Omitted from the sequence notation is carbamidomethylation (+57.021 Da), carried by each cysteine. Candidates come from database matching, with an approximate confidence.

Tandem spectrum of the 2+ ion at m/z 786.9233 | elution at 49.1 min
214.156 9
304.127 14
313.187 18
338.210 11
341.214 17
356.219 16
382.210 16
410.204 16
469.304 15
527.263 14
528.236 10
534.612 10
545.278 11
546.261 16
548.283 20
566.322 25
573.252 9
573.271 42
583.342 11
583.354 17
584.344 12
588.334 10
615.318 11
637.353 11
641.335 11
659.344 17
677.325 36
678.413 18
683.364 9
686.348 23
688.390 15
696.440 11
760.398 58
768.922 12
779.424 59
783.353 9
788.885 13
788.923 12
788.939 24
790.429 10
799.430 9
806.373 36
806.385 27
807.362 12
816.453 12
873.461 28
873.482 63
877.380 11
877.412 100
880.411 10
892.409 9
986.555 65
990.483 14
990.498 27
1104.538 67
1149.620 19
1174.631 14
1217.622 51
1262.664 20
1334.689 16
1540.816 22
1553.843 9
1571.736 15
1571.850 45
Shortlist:
* ELLLNLAEECQLK | very strong, 99%
Theoretical neutral mass: 1571.8229 Da
Bonds covered: 7 of 12
Source protein: Glucose-6-phosphate isomerase (pgi, A0A3M7TDS9)
Observed mass: 1571.832 Da
Explained peaks: 548.283 is y4, 677.325 is y5 +E, 806.373 is y6 +E, 877.412 is y7 +A, 990.498 is y8 +L, 1104.538 is y9 +N, 1217.622 is y10 +L, 356.219 is b3 +ELL, 469.304 is b4 +L, 583.342 is b5 +N, 696.440 is b6 +L, 338.210 is b3-H2O, 566.322 is b5-NH3, 678.413 is b6-H2O

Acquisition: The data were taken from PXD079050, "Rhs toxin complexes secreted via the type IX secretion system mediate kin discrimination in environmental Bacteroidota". The sample analysed here came from Chryseobacterium nematophagum. Experimental condition: material: culture supernatant (secreted proteins); time: overnight culture; extract: TCA precipitation. Enzyme used for proteolysis: trypsin. The instrument used was timsTOF HT.